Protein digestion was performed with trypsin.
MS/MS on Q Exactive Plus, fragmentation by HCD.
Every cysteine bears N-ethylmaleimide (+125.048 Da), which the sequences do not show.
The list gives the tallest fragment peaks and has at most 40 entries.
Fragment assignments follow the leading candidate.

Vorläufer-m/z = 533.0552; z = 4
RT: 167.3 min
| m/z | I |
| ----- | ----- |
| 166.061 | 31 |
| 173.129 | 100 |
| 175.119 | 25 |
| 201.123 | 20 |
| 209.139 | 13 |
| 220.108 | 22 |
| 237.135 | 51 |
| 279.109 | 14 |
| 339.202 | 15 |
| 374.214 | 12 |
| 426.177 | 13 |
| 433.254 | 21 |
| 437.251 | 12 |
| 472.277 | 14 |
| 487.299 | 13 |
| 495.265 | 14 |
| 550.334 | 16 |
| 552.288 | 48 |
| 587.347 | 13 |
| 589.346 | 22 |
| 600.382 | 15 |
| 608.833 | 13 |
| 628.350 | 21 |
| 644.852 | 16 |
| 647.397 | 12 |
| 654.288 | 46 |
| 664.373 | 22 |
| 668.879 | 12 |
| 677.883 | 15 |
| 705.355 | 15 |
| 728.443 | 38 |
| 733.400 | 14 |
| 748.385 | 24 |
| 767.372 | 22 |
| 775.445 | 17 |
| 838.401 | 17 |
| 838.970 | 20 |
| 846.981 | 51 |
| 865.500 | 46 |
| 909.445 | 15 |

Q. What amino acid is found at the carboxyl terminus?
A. Arginine, R.

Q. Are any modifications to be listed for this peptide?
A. Negative.

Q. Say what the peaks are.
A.
173.129: a2
846.981: y14²⁺
237.135: internal VH
865.500: y7
728.443: y6
175.119: y1
628.350: y10²⁺
433.254: y7²⁺
201.123: b2
775.445: b7
677.883: y11²⁺
600.382: y5
339.202: internal PLQ
733.400: y12-NH3²⁺
209.139: internal VH-CO
487.299: y4
374.214: y3
437.251: b4

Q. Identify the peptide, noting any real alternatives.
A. SLVHPLQVNYIHQLIQAR - high

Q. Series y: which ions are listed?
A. y1, y3, y4, y5, y6, y7, y10, y11 and y14.

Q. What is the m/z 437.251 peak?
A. That peak, m/z 437.251, is b4: the first 4 residues (SLVH), charge 1+.